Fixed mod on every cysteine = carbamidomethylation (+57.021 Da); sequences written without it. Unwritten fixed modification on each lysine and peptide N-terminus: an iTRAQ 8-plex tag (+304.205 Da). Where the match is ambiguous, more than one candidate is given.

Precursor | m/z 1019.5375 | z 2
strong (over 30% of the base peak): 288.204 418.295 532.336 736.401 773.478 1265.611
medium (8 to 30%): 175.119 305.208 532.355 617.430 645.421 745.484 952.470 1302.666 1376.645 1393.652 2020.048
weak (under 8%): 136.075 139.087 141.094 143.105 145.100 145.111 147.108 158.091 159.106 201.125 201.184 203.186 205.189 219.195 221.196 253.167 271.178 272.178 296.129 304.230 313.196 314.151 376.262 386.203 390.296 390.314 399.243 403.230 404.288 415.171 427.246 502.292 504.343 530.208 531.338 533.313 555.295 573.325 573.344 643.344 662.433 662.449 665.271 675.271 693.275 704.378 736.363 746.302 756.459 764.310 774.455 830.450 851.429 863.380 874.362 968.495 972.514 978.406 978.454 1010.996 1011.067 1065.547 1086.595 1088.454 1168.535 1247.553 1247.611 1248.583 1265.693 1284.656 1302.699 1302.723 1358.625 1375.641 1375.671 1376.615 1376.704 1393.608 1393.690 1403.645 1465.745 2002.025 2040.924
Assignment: LNIQPSETDYAVDIR 0.99
PTMs: only the fixed ones
Monoisotopic mass: 2037.0685 Da
Precursor error: -4.0 ppm
Share of listed intensity explained: 71%
Bonds covered: 13 of 14
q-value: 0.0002
Species: Mus musculus
Observed mass: 2037.060 Da
Explained peaks: {"y(1)": 175.119, "y(2)": 288.204, "y(3)": 403.230, "y(4)": 502.292, "y(5)": 573.344, "y(6)": 736.401, "y(7)": 851.429, "y(8)": 952.470, "y(10)": 1168.535, "y(11)": 1265.611, "y(12)": 1393.652, "b(1)": 418.295, "b(2)": 532.336, "b(3)": 645.421, "b(4)": 773.478, "b(7)": 1086.595, "b(9)": 1302.699, "b(10)": 1465.745, "y(1)-NH3": 158.091, "y(2)-NH3": 271.178, "y(3)-NH3": 386.203, "y(11)-H2O": 1247.611, "y(11)-NH3": 1248.583, "y(12)-H2O": 1375.641, "y(12)-NH3": 1376.645, "b(4)-NH3": 756.459, "b(9)-H2O": 1284.656, "a(1)": 390.296, "a(2)": 504.343, "a(3)": 617.430, "a(4)": 745.484, "PSETD internal": 530.208, "PSETDY internal": 693.275, "immonium Y": 136.075}

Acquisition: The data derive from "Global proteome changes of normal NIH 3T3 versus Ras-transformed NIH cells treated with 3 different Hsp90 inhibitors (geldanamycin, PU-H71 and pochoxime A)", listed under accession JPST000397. Derived from Mus musculus. Sample conditions: material: cultured fibroblast cells; time: 24 h treatment; medium: DMEM with 10% fetal bovine serum; mixed in run: normal NIH-3T3 and Ras-transformed NIH-3T3 cells treated with vehicle (DMSO), geldanamycin, PU-H71 or pochoxime A. Protease: trypsin. The mass spectrometer was TripleTOF 5600.